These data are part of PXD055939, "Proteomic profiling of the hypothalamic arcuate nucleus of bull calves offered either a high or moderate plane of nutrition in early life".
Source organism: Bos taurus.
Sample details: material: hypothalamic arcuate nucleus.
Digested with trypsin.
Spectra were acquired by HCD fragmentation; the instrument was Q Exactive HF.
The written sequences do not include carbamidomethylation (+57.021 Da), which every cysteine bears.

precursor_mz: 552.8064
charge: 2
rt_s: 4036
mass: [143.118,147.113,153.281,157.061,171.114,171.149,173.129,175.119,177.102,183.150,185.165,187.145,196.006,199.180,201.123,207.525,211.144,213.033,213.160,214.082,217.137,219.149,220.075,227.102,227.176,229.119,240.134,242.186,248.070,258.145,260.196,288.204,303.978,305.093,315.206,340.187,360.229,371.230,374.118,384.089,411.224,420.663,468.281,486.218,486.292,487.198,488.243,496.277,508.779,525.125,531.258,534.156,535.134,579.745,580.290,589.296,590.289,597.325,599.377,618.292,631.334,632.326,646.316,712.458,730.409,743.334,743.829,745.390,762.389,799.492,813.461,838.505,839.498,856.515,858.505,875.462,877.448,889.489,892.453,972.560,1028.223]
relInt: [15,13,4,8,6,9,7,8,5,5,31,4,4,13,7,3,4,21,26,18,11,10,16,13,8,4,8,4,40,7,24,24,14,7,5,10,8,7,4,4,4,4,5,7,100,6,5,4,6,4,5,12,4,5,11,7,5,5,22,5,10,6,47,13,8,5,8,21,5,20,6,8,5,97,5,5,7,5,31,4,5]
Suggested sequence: VLFVGEGDIR, probability 99%
Modifications: none
Molecular formula: C50H81N13O15
Calculated monoisotopic mass: 1103.5975 Da
Matched intensity: 20%
Cleavages seen: 6 of 9
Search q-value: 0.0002
Observed mass: 1103.598 Da
Annotated peaks:
mz,ion
175.119,y1 +R
288.204,y2 +I
589.296,y5 +EGD
646.316,y6 +G
745.390,y7 +V
892.453,y8 +F
213.160,b2 +VL
360.229,b3 +F
185.165,a2